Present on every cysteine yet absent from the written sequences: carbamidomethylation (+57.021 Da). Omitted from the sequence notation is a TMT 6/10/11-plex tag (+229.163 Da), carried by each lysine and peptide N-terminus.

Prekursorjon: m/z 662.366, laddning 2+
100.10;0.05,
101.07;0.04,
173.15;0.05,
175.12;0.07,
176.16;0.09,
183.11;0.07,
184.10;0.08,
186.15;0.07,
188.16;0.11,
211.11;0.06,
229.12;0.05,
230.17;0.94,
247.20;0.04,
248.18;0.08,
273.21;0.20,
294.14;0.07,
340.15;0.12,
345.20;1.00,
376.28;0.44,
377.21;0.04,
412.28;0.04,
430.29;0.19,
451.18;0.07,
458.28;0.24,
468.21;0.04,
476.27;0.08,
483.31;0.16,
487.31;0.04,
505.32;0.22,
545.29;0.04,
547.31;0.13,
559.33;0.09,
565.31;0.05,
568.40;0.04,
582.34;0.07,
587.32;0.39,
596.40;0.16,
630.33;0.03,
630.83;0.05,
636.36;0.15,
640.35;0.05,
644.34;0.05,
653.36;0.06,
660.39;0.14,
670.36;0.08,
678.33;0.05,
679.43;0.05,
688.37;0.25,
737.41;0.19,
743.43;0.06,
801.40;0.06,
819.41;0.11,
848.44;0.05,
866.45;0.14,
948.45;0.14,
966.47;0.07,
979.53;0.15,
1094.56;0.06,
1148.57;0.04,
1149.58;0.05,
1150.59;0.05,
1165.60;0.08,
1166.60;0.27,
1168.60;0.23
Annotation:
  376.28 y(1) +K
  505.32 y(2) +E
  636.36 y(3) +M
  737.41 y(4) +T
  866.45 y(5) +E
  979.53 y(6) +I
  345.20 b(1) +D
  458.28 b(2) +I
  587.32 b(3) +E
  688.37 b(4) +T
  819.41 b(5) +M
  948.45 b(6) +E
  487.31 y(2)-H2O
  848.44 y(5)-H2O
  670.36 b(4)-H2O
  801.40 b(5)-H2O
  430.29 a(2)
  559.33 a(3)
  653.36 precursor-H2O++
  230.17 whole tag
Suggested sequence: DIETMEK
Confidence: 0.99
Intensity explained: 59%
Bond coverage: 6 of 6
Organism: Mus musculus
Measured neutral mass: 1322.717 Da
Order taken from the database: none

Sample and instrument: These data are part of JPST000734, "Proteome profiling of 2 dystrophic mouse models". In terms of species, the sample is from Mus musculus. The enzyme used for digestion was trypsin. Acquisition details: instrument Q Exactive, fragmentation HCD.